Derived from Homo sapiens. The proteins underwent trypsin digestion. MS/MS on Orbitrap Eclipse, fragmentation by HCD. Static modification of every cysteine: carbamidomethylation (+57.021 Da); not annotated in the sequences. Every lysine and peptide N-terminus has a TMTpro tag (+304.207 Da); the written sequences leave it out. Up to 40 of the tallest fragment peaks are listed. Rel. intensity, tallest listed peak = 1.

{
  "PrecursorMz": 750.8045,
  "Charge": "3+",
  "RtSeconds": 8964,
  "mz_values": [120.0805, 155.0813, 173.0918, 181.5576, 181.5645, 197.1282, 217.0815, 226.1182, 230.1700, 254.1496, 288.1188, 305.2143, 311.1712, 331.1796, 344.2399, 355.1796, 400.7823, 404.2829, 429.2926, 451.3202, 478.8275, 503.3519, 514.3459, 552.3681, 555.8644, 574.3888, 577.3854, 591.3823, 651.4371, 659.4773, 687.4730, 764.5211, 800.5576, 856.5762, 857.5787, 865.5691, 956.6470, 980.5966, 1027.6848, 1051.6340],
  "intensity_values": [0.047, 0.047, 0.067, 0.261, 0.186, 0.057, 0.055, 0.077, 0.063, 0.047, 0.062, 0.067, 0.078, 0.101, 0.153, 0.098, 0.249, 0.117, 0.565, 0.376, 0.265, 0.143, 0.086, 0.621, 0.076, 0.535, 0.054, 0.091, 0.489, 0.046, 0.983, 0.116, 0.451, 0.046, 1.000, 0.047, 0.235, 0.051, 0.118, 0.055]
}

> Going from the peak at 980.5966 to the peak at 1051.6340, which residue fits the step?
For a gap of 71.0374, the match is alanine (A), with residue mass 71.0371.

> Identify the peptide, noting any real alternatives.
VVALIGVATAADTLVTK
Match confidence: 99%

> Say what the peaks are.
155.08 (internal-AT-H2O), 173.09 (internal-AT), 217.08 (internal-DT), 288.12 (internal-ADT), 305.21 (tag ion), 404.28 (b1), 451.32 (y1), 503.35 (b2), 552.37 (y2), 574.39 (b3), 651.44 (y3), 659.48 (a4), 687.47 (b4), 764.52 (y4), 800.56 (b5), 857.58 (b6), 865.57 (y5), 956.65 (b7), 980.60 (y6), 1027.68 (b8), 1051.63 (y7)

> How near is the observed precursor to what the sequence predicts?
We calculate m/z 750.8025, so the error is +2.7 ppm.